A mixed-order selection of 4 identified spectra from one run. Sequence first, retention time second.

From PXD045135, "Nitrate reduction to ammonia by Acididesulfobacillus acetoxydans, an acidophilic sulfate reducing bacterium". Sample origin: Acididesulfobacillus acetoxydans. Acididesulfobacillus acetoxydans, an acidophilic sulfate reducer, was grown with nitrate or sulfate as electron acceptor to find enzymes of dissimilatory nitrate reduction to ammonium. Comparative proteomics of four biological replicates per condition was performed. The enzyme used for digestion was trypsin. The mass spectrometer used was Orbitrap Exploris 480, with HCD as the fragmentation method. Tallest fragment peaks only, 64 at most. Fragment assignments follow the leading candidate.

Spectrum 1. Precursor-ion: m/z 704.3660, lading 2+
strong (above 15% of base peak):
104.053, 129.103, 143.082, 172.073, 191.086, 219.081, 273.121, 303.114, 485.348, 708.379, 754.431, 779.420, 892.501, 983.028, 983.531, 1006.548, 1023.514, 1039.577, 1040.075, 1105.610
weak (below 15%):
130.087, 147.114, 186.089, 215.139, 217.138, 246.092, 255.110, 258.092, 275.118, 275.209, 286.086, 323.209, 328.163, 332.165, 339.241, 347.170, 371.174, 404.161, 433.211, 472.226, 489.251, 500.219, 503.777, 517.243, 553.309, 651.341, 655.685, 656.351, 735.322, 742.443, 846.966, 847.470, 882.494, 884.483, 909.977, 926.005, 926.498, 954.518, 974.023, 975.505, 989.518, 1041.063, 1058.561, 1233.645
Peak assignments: {"y1 +K": 147.114, "y6": 708.379, "y7 +A": 779.420, "y8 +L": 892.501, "y9 +N": 1006.548, "y9^2": 503.777, "y10 +V": 1105.610, "y10^2": 553.309, "b2 +GN": 172.073, "b3 +M": 303.114, "y1-H2O": 129.103, "y1-NH3": 130.087, "y9-NH3": 989.518, "b3-NH3": 286.086, "a3": 275.118, "immonium M": 104.053}
Hits:
1) GNMVNLAGYRGQK	very strong
Probable co-eluting peptide: SMITGNMIGGSAGQPPKKDEAAGEPLKK (4+, m/z 703.87): b2 219.081, y2 275.209, b3 332.165, b4 433.211, y4 485.348, b7 735.322, y7 742.443
Retention time: 15.4 min

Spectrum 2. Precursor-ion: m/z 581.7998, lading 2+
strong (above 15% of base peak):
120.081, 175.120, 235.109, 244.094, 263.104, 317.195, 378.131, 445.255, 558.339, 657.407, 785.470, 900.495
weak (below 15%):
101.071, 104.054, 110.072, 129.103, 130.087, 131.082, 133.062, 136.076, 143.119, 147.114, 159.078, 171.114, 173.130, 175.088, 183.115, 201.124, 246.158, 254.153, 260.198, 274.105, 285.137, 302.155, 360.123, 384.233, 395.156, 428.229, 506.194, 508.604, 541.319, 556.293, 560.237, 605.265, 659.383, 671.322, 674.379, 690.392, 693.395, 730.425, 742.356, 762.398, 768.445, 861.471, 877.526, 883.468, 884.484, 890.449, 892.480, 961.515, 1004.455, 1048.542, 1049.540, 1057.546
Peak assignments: {"y1 +R": 175.120, "y2 +A": 246.158, "y3 +A": 317.195, "y4 +Q": 445.255, "y5 +L": 558.339, "y6 +V": 657.407, "y7 +Q": 785.470, "y8 +D": 900.495, "b2 +DF": 263.104, "b3 +D": 378.131, "b4 +Q": 506.194, "b5 +V": 605.265, "y4-NH3": 428.229, "y7-NH3": 768.445, "y8-NH3": 883.468, "b3-H2O": 360.123, "a2": 235.109, "DQ internal": 244.094, "immonium Q": 101.071, "immonium F": 120.081}
Hits:
1) DFDQVLQAAR	very strong
Probable co-eluting peptide: SADFADAYFR (2+, m/z 581.77): b2 159.078, b3 274.105, y4 556.293, y5 671.322, y6 742.356, y8 1004.455
Retention time: 27.5 min

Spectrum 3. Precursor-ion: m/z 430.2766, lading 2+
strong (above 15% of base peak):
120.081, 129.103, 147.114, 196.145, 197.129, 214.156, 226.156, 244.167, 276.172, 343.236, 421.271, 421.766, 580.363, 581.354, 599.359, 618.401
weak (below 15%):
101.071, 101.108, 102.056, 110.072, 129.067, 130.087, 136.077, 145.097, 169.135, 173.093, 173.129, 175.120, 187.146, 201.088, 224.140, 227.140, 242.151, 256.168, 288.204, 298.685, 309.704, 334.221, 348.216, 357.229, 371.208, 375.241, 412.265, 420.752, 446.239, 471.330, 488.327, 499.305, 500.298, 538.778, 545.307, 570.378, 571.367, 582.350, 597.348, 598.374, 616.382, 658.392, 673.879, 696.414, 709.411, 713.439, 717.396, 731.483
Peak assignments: {"y1 +K": 147.114, "y2 +P": 244.167, "y3 +V": 343.236, "y4 +K": 471.330, "y5 +F": 618.401, "y5^2": 309.704, "y6 +I": 731.483, "b2 +QI": 242.151, "b5 +FKV": 616.382, "b6 +P": 713.439, "y1-H2O": 129.103, "y1-NH3": 130.087, "y2-H2O": 226.156, "y2-NH3": 227.140, "b2-H2O": 224.140, "b3-H2O": 371.208, "b4-H2O": 499.305, "b5-H2O": 598.374, "b5-NH3": 599.359, "b6-NH3": 696.414, "b6-H2O^2": 348.216, "a1": 101.071, "a2": 214.156, "precursor-H2O^2": 421.271, "precursor-NH3^2": 421.766, "VP-CO internal": 169.135, "VP internal": 197.129, "FK internal": 276.172, "FKV internal": 375.241, "IFKV internal": 488.327, "immonium K": 101.108, "immonium F": 120.081}
Hits:
1) QIFKVPK	very strong
Retention time: 13.2 min

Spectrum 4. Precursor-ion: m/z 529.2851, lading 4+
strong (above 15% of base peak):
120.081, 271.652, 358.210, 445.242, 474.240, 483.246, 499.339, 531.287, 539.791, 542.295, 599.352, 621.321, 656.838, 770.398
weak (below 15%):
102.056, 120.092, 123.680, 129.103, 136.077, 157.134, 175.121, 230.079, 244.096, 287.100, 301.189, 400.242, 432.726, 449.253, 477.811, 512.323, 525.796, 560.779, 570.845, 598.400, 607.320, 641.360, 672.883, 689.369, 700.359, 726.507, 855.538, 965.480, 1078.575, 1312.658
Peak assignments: {"y3 +PGK": 301.189, "y4 +G": 358.210, "y5 +S": 445.242, "y6 +P": 542.295, "y6^2": 271.652, "y7 +F": 689.369, "b7^2": 432.726, "b8 +T": 965.480, "b8^2": 483.246, "b9 +I": 1078.575, "b9^2": 539.791, "b10^2 +Y": 621.321, "b11 +A": 1312.658, "b11^2": 656.838, "y1-H2O": 129.103, "b8-H2O^2": 474.240, "immonium F": 120.081, "immonium Y": 136.077}
Hits:
1) DVHRDLQTIYALFPSGPGK	very strong
Probable co-eluting peptide: LRLEEEFGGEVEKVPVKR (4+, m/z 529.30): y1 175.121, y4 499.339, b4 512.323, b5 641.360, y6 726.507
Retention time: 36.7 min